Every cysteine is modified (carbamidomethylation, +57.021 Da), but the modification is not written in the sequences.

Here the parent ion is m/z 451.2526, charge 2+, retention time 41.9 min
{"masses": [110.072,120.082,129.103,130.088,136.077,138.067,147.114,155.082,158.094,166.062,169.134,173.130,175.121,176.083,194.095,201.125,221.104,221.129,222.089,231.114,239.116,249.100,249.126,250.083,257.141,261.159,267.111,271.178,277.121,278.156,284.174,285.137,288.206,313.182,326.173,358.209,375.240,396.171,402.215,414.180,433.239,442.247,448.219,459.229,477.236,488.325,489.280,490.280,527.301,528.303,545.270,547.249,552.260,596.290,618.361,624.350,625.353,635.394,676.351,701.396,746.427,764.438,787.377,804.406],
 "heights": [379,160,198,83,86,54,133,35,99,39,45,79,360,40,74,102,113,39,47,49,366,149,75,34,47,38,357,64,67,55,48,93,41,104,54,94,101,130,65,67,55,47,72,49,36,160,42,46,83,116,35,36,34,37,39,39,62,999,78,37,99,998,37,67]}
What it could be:
#1 HEFISIR, probability 99%
Modifications: none
Monoisotopic mass: 900.4818 Da
Precursor error: +9.9 ppm
Matched intensity: 67%
Cleavages seen: 6 of 6
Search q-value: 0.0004
Precursor neutral mass: 900.491 Da
Order taken from the database: none
Annotation: 110.072 (Imm-H), 120.082 (Imm-F), 158.094 (y1-NH3), 173.130 (internal IS-CO), 175.121 (y1), 201.125 (internal IS), 239.116 (a2), 249.100 (b2-H2O), 249.126 (internal EF-CO), 267.111 (b2), 271.178 (y2-NH3), 277.121 (internal EF), 288.206 (y2), 358.209 (y3-NH3), 375.240 (y3), 396.171 (b3-H2O), 414.180 (b3), 442.247 (parent-H2O++), 477.236 (internal EFIS), 488.325 (y4), 596.290 (b5-H2O), 618.361 (y5-NH3), 635.394 (y5), 746.427 (y6-H2O), 764.438 (y6)

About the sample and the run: The enzyme used for digestion was trypsin. The spectra come from Orbitrap Fusion Lumos, and fragmentation was by HCD.